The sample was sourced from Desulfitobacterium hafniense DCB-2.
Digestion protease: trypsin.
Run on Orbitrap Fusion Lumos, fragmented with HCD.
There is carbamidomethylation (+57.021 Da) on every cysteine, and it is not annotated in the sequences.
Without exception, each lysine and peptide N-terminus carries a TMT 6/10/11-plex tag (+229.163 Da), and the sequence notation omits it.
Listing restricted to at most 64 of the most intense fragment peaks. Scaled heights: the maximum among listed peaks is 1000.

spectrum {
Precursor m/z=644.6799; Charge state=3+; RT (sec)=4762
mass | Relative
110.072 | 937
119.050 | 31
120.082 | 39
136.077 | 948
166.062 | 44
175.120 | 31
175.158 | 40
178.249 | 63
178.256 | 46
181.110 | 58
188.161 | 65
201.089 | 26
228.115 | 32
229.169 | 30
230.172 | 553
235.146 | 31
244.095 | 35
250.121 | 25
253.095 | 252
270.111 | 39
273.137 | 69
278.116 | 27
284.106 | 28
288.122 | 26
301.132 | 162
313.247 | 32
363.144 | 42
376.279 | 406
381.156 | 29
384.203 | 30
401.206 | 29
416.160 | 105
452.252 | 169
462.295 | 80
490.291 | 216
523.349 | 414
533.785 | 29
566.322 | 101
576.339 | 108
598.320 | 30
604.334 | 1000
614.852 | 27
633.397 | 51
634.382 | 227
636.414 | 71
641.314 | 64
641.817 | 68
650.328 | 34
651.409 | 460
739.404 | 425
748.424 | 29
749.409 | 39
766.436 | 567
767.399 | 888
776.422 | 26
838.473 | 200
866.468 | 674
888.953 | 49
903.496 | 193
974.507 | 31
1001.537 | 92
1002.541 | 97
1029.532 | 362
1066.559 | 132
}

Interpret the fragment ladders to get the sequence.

Converting the precursor at m/z 644.6799 (3+) to neutral mass gives 1931.018 Da.

From a start of water plus a proton (19.018), the y ions read from the C-terminal end:
y1 376.279: +357.261 = K(+229.16)
y2 523.349: +147.070 = F
y3 651.409: +128.060 = Q
y4 766.436: +115.027 = D
y5 903.496: +137.060 = H
y6 1066.559: +163.063 = Y
From the end of the y ladder to the whole peptide (MH+): 865.47 = unidentified residues

Stepping through the b ions from the N-terminus, beginning from a proton (1.007):
b2 490.291: +489.284 = a gap that fits L/I + M(+15.99), or P + Y, after taking off the terminal +229.16 (order open)
b3 604.334: +114.043 = N
b4 767.399: +163.065 = Y
b5 866.468: +99.069 = V
b6 1029.532: +163.064 = Y

The steps fix {489.284}NYVYHDQFK, where a mass stands for residues that they leave open.

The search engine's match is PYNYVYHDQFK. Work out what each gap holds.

[TMT6plex]-PY weighs 489.279, for the gap of 489.284.
Whole peptide: calculated 1930.998 Da, measured 1931.018.

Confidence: 0.99
What each peak is:
imm. H	110.072
imm. F	120.082
imm. Y	136.077
tag ion	230.172
internal DQ	244.095
internal YN-CO	250.121
internal HD	253.095
internal YH-CO	273.137
internal YN	278.116
internal YH	301.132
y1	376.279
internal HDQ	381.156
internal YHD	416.160
y5^2+	452.252
a2	462.295
b2	490.291
y2	523.349
y6^2+	533.785
a3	576.339
b3	604.334
y3-H2O	633.397
y3-NH3	634.382
b8^2+	641.314
b8^2+ 13C	641.817
y3	651.409
a4	739.404
y4-H2O	748.424
y4-NH3	749.409
y4	766.436
b4	767.399
a5	838.473
b5	866.468
y5	903.496
a6	1001.537
a6 13C	1002.541
b6	1029.532
y6	1066.559